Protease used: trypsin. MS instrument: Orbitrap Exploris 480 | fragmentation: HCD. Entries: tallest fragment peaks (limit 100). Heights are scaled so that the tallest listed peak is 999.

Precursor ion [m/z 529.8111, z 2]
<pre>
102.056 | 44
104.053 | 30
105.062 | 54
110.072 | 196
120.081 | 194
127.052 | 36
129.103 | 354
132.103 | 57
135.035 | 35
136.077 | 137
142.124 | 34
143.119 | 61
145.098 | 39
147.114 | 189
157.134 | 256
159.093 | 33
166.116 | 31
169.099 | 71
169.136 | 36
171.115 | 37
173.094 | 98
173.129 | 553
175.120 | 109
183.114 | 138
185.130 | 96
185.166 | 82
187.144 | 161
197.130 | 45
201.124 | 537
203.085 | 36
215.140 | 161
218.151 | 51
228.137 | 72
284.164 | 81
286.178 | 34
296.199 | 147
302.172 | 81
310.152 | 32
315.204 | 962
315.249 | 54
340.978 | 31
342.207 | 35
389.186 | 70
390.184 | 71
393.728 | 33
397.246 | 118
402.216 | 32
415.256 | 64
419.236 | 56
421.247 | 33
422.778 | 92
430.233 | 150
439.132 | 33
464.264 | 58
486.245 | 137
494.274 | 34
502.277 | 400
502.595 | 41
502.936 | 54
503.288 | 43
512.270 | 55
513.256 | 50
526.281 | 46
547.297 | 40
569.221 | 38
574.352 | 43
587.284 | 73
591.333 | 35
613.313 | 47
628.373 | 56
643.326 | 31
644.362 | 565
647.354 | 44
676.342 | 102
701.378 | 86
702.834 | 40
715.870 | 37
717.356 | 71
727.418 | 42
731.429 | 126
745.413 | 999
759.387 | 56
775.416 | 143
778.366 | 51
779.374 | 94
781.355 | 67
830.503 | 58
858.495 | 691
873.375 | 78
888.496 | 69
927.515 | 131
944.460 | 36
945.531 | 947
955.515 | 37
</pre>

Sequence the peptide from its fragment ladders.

In neutral form, the 2+ precursor at m/z 529.8111 has a mass of 1057.608 Da.

y-ion ladder, read starting at the C-terminus, from H2O plus a proton (19.018):
y1 147.114: +128.096 = K
y2 218.151: +71.037 = A
y3 315.204: +97.053 = P
y4 430.233: +115.029 = D
y6 644.362: +214.129 = a gap that may be L/I + T (this step gives no order)
y7 745.413: +101.051 = T
y8 858.495: +113.082 = L/I
y9 945.531: +87.036 = S
Delta mass, final y ion to intact peptide (MH+): 113.08 = L/I

Reading the b ions from the N-terminus, with a proton (1.007) as the start:
b2 201.124: +200.117 = a gap that may be L/I + S, or T + V (this step gives no order)
b4 415.256: +214.132 = a gap that may be L/I + T (this step gives no order)

These singly charged ions give only part of the sequence: LSLT<214.129>DPAK. Any L could be I.

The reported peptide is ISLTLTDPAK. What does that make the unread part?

214.129 = LT (calculated 214.132)
Total: 1057.602 Da calculated, 1057.608 Da from the precursor.

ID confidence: confident
Peak identities: 129.103 y1-H2O; 147.114 y1; 169.099 int(PA); 173.129 a2; 183.114 b2-H2O; 187.144 int(LT-CO); 197.130 int(LT-H2O); 201.124 b2; 215.140 int(LT); 218.151 y2; 284.164 int(SLT-H2O); 296.199 b3-H2O; 302.172 int(SLT); 315.204 y3; 397.246 b4-H2O; 415.256 b4; 430.233 y4; 464.264 y9-H2O 2+; 644.362 y6; 745.413 y7; 858.495 y8; 927.515 y9-H2O; 945.531 y9